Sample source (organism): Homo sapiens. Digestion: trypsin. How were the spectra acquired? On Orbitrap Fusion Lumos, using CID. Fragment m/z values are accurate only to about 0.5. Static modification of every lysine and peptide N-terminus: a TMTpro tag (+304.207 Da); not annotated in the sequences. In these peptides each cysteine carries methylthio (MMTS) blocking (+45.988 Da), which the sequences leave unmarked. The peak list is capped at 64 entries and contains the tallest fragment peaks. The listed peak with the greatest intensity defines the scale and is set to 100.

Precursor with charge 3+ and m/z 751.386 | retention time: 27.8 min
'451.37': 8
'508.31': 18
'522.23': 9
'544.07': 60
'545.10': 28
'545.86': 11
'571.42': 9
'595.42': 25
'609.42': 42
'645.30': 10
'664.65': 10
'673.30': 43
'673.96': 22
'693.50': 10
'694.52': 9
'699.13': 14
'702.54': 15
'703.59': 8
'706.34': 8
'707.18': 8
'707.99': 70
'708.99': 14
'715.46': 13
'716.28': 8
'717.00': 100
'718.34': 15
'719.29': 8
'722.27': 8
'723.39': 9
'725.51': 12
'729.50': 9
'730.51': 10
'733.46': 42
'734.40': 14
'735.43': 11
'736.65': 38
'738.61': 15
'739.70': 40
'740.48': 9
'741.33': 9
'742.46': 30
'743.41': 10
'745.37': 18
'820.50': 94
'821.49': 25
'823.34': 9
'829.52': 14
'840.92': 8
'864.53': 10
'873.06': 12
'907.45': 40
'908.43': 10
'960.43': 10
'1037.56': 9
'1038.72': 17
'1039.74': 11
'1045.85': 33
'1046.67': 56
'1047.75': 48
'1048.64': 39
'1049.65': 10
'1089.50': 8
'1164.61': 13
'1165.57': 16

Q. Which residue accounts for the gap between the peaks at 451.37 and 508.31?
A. The residue matching the gap of 56.94 is glycine (G), residue mass 57.02.

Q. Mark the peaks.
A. 451.37 y1 +K, 508.31 y2 +G, 595.42 y3 +S, 723.39 y4 +Q, 820.50 y5 +P, 907.45 y6 +S, 715.46 y10++, 823.34 b5, 960.43 b6 +H, 1089.50 b7 +E, 609.42 b8++ +Q, 673.30 b9++ +Q, 717.00 b10++ +S, 829.52 b12++ +PQ, 873.06 b13++ +S, 707.99 b10-H2O++, 821.49 y5 M+1, 908.43 y6 M+1

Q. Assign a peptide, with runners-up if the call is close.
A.
* SESTNHEQQSPQSGK (0.99)

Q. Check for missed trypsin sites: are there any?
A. None were missed.

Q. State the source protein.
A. Ubiquitin carboxyl-terminal hydrolase 8 (USP8, P40818), residues 425 to 439.